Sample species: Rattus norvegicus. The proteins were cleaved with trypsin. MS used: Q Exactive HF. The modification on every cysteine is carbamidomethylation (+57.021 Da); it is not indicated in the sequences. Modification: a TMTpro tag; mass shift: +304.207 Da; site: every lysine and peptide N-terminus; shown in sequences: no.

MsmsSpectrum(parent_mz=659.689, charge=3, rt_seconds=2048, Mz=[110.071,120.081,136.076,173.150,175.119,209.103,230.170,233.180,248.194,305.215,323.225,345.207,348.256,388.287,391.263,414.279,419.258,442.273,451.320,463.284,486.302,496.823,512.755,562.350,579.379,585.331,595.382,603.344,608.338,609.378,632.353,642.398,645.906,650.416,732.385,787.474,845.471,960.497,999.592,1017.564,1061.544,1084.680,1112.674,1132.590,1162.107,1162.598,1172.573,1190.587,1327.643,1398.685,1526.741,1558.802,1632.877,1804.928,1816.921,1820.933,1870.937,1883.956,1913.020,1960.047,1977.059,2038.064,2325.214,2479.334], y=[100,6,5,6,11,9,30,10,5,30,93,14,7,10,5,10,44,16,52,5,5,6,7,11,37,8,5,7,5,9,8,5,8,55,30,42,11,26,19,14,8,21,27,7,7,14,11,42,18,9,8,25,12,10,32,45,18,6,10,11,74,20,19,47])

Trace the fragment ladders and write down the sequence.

Converting the precursor at m/z 659.689 (3+) to neutral mass gives 1976.045 Da.

Beginning at water plus a proton (19.018), read the y ions from the C-terminus:
y1 451.320: +432.302 = K(+304.21)
y2 579.379: +128.059 = Q
y3 650.416: +71.037 = A
y4 787.474: +137.058 = H
y6 1017.564: +230.090 = a gap that could be E + T, or M + V
y7 1132.590: +115.026 = D
y(n) 1558.802: +426.212 = an unread stretch
Subtracting the last y ion from MH+: 418.25 = N with the terminal +304.21

b series, read from the N-terminus, beginning at a proton (1.007):
b1 419.258: +418.251 = N with the terminal +304.21
b3 603.344: +184.086 = a gap that could be P + S
b4 732.385: +129.041 = E
b5 845.471: +113.086 = L/I
b6 960.497: +115.026 = D
b7 1061.544: +101.047 = T
b8 1190.587: +129.043 = E
b9 1327.643: +137.056 = H
b10 1398.685: +71.042 = A
b11 1526.741: +128.056 = Q
Delta mass, final b ion to full peptide (MH+ minus water): 432.30 = K(+304.21)

From these steps alone: N[184.086 Da]ELDTEHAQK. Any L could be I.

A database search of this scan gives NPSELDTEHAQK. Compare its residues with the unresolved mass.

184.086 = PS (calculated 184.085)
The peptide's calculated mass is 1976.046 Da.

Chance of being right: 99%
Matched peaks: {"110.071": "H immonium", "209.103": "int HA", "305.215": "intact tag", "391.263": "a1", "419.258": "b1", "451.320": "y1", "562.350": "y2-NH3", "579.379": "y2", "585.331": "b3-H2O", "603.344": "b3", "650.416": "y3", "732.385": "b4", "787.474": "y4", "845.471": "b5", "960.497": "b6", "1017.564": "y6", "1061.544": "b7", "1132.590": "y7", "1162.598": "a8", "1172.573": "b8-H2O", "1190.587": "b8", "1327.643": "b9", "1398.685": "b10", "1526.741": "b11", "1558.802": "y11", "1977.059": "prec"}